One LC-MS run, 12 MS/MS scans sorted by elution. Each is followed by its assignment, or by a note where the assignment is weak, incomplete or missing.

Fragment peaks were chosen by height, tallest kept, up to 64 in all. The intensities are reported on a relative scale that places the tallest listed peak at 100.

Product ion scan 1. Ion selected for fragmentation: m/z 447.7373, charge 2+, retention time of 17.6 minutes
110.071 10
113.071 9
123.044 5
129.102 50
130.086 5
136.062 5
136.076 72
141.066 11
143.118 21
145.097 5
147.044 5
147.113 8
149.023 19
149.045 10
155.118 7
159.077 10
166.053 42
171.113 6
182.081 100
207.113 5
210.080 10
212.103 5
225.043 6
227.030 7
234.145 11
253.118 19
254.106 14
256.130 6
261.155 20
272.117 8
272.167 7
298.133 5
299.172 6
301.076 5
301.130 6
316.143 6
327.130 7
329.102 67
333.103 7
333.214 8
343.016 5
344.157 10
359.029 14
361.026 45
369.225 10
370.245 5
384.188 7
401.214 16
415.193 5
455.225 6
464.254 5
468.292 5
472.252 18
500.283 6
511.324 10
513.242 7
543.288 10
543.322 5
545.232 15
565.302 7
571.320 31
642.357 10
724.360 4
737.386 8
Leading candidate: AVKSNAAAY, likely, 70% / AVAKNSAAY, long shot, 15% / anything else, long shot, 15%
More than one sequence is compatible with the scan.
Fragment assignments (first sequence):
ion	m/z
Imm-Y	136.076
a2	143.118
b2	171.113
y1	182.081
y2	253.118
int SNAA	344.157
int KSNA	401.214
b5	500.283
a6	543.322
b6	571.320
b7	642.357
y7	724.360
Probable co-eluting peptide: GTATTMVSK [z=2] - y1 147.113, b2 159.077, y2 234.145, y3 333.214, y4 464.254, y5 565.302, y7 737.386

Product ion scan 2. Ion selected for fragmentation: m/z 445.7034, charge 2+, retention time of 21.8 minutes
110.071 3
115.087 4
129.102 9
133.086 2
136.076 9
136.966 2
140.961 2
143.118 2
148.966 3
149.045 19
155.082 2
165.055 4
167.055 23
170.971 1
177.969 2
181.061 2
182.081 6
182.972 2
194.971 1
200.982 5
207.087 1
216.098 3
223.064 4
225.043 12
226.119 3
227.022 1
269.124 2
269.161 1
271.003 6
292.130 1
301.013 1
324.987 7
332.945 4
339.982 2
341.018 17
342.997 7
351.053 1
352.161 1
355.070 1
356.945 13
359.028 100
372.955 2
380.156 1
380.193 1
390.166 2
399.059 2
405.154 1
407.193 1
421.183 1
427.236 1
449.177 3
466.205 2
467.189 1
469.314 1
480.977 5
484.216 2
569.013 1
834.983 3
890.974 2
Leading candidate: SQGGPGPQY, very likely, 90%
Bond coverage: 3 of 8
Fragment assignments:
ion	m/z
Imm-Y	136.076
y1	182.081
b2	216.098
y2-H2O	292.130
y3-NH3	390.166
y3	407.193
b6-H2O	466.205
b6-NH3	467.189
b6	484.216

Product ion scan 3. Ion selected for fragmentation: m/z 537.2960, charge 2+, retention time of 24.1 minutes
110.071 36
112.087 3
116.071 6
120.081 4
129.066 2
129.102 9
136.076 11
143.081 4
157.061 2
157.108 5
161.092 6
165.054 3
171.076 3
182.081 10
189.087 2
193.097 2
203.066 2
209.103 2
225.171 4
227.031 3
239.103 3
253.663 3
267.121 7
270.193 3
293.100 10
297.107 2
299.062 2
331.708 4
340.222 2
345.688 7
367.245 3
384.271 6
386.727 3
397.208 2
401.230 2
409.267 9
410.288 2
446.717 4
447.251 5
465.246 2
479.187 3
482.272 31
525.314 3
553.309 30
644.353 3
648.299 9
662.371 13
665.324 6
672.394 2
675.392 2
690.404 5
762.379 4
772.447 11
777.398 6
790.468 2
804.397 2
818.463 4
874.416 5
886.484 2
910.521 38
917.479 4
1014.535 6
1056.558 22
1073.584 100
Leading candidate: RLRPPSQGY, very likely, 90%
Bond coverage: 5 of 8
Fragment assignments:
ion	m/z
Imm-R-NH3	112.087
Imm-Y	136.076
y1	182.081
y2	239.103
b4-NH3++	253.663
b2	270.193
b3-NH3	409.267
y6	648.299
b6-NH3	690.404
y7	804.397
b7-NH3	818.463
y8	917.479
p	1073.584
Probable co-eluting peptide: RLPDAHSDY [z=2] - y2 297.107, b3 367.245, b4 482.272, b5 553.309, b7 777.398

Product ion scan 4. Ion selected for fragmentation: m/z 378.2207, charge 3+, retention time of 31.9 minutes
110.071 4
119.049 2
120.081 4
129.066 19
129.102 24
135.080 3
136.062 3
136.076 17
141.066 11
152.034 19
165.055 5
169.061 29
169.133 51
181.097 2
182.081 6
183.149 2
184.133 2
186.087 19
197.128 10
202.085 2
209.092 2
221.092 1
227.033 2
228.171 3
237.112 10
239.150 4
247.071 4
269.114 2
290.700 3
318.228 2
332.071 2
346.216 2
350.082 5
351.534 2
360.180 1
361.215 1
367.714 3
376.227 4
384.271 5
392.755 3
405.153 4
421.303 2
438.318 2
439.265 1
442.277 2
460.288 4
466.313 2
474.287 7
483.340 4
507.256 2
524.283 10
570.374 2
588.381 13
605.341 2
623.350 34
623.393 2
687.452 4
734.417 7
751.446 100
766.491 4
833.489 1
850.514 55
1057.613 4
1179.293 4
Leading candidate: GQPVKVRVSY, near certain, 99%
Bond coverage: 7 of 9
Fragment assignments:
ion	m/z
Imm-Y	136.076
b2-NH3	169.061
int PV-CO	169.133
y1	182.081
b2	186.087
int PV	197.128
int VK	228.171
y2	269.114
y6-NH3++	367.714
y6++	376.227
int KVR	384.271
int VRVS	442.277
y8++	474.287
int VKVR	483.340
y4-NH3	507.256
y4	524.283
y5-H2O	605.341
y5	623.350
y6-NH3	734.417
y6	751.446
y7-NH3	833.489
y7	850.514
y9-H2O	1057.613

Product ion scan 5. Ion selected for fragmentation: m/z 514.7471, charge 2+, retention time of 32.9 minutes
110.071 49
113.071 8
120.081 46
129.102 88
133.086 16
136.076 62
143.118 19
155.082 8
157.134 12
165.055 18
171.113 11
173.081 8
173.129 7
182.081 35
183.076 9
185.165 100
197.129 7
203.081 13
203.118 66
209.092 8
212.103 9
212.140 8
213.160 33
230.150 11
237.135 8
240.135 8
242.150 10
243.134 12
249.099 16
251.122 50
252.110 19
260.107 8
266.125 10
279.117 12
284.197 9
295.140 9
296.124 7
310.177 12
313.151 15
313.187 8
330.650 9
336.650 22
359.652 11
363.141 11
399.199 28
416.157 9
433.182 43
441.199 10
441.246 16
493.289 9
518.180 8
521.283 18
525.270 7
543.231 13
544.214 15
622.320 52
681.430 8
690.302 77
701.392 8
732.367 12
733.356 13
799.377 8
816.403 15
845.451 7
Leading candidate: FMQPGGTKY, very likely, 90%
Bond coverage: 5 of 8
Fragment assignments:
ion	m/z
Imm-F	120.081
Imm-Y	136.076
y1	182.081
int PGG	212.103
a2	251.122
b2	279.117
y2	310.177
int PGGT	313.151
int PGGTK	441.246
y5	525.270
y6	622.320
y7-H2O	732.367
y7-NH3	733.356

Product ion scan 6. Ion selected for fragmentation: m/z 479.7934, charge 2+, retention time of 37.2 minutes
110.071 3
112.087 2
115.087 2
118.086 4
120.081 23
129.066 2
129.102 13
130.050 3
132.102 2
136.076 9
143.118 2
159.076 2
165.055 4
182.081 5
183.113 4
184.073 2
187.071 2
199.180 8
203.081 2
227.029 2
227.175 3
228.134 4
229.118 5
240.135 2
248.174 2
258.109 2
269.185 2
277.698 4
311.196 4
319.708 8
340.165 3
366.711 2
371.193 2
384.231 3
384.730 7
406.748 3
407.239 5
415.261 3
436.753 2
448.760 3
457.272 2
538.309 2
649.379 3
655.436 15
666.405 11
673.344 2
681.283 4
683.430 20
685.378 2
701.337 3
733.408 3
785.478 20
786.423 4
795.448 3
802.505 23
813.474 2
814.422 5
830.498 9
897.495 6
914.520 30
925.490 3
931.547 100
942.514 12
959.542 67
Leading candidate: unknown

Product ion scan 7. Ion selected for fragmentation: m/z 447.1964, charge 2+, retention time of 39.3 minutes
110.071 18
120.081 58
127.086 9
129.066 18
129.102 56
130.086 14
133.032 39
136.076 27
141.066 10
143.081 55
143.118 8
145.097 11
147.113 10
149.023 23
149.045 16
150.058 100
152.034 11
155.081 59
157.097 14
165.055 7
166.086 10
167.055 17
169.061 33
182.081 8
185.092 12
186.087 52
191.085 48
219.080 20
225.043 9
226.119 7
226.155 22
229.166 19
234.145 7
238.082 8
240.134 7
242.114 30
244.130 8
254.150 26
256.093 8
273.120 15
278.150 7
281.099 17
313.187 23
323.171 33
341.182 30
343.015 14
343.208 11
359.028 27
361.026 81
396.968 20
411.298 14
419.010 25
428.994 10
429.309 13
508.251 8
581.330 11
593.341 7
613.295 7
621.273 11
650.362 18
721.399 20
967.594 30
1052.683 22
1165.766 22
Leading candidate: GQSPGVSMM, near certain, 99%
Bond coverage: 4 of 8
Fragment assignments:
ion	m/z
y1	150.058
b2-NH3	169.061
b2	186.087
b3-NH3	256.093
b3	273.120
y2	281.099
b6-H2O	508.251
b7	613.295
y6	621.273

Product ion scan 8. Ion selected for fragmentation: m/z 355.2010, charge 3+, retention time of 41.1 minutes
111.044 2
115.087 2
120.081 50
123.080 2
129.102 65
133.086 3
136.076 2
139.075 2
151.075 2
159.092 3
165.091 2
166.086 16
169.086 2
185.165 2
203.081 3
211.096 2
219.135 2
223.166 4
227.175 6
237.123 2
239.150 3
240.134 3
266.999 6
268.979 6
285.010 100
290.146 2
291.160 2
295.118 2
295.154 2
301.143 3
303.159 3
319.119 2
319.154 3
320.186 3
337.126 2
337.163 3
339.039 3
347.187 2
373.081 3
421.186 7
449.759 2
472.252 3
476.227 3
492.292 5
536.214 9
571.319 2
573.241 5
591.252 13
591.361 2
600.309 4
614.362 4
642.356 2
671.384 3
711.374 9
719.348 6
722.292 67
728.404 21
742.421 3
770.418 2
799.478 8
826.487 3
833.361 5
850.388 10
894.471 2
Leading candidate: KQDTVRVAF, near certain, 99%
Bond coverage: 5 of 8
Fragment assignments:
ion	m/z
b2-H2O++	120.081
y1	166.086
y2	237.123
b2-H2O	239.150
b2-NH3	240.134
b8++	449.759
int DTVR	472.252
y4	492.292
y5	591.361
b6-NH3	711.374
b6	728.404

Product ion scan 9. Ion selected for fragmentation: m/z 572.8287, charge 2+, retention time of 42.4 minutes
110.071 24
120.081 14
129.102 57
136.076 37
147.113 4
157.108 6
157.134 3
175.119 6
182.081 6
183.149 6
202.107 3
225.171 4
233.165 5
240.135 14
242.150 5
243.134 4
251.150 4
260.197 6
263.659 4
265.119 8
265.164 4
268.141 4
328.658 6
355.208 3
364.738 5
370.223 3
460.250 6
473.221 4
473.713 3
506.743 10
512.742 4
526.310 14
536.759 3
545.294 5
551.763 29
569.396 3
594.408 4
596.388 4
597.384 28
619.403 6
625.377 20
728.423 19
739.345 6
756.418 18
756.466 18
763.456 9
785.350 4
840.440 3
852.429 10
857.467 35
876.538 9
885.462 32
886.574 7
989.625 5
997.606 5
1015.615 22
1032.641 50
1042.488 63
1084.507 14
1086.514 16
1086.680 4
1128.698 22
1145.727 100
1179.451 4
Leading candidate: RQIQVMEKL, very likely, 90%
Bond coverage: 4 of 8
Fragment assignments:
ion	m/z
y2	260.197
b4++	263.659
b2-NH3	268.141
b4	526.310
a5	597.384
b5	625.377
a6	728.423
b6	756.418
a7	857.467
b7	885.462

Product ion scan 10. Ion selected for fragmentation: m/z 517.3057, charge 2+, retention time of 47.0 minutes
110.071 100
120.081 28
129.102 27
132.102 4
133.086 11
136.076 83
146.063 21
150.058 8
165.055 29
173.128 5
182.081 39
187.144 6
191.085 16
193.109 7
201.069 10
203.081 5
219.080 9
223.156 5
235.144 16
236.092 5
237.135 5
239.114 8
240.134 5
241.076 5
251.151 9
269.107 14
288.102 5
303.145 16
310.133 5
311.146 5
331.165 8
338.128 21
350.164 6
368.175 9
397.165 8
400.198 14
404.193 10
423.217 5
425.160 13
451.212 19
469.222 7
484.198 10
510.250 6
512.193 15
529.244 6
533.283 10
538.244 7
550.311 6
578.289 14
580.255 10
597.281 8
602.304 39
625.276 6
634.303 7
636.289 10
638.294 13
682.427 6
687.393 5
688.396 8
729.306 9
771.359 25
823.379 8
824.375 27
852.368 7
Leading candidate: KLAQLQVAY, likely, 65% / anything else, long shot, 35%
Fragment assignments:
ion	m/z
Imm-Y	136.076
y1	182.081
b6	682.427
Probable co-eluting peptide: YVHMVTHF [z=2] - y2 303.145, b3 400.198, y3 404.193, y5 634.303, y6 771.359

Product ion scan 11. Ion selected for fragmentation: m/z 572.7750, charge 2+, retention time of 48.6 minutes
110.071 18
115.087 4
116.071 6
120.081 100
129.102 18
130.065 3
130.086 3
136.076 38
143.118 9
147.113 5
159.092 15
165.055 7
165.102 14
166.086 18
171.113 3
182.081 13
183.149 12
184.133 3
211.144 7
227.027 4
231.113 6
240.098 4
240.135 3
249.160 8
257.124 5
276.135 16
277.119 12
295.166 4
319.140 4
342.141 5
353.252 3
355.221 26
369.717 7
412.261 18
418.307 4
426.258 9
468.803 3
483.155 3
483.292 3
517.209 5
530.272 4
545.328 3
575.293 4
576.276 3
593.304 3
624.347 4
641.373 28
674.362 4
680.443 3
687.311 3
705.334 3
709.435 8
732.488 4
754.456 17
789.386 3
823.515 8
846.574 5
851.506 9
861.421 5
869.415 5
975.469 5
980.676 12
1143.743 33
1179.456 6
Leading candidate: FQKNGFEQF, very likely, 90%
Bond coverage: 3 of 8
Fragment assignments:
ion	m/z
Imm-F	120.081
y1	166.086
b2	276.135
y2-NH3	277.119
int NGF	319.140
b5	575.293
b6-NH3	705.334
y7	869.415

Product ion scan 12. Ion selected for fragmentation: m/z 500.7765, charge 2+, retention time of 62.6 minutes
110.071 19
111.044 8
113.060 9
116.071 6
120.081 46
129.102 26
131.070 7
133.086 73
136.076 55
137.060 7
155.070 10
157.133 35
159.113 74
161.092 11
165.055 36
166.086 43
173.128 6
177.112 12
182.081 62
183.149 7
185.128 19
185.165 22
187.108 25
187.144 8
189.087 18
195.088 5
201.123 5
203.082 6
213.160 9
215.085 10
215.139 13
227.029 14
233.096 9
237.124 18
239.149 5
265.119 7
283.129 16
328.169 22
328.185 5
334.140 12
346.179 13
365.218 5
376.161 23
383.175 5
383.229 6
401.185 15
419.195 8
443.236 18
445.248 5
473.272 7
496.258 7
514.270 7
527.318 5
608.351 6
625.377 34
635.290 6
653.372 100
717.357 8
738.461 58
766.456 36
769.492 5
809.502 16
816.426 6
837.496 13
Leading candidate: ALVDIIHGY, toss-up, 60% / anything else, toss-up, 40%
Fragment assignments:
ion	m/z
Imm-H	110.071
Imm-Y	136.076
a2	157.133
y1	182.081
b2	185.128
y3	376.161
y6	717.357
y7	816.426

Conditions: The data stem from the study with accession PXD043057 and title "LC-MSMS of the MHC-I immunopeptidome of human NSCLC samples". The sample comes from Homo sapiens. No protease step here; the peptides were measured undigested. Acquired on orbitrap.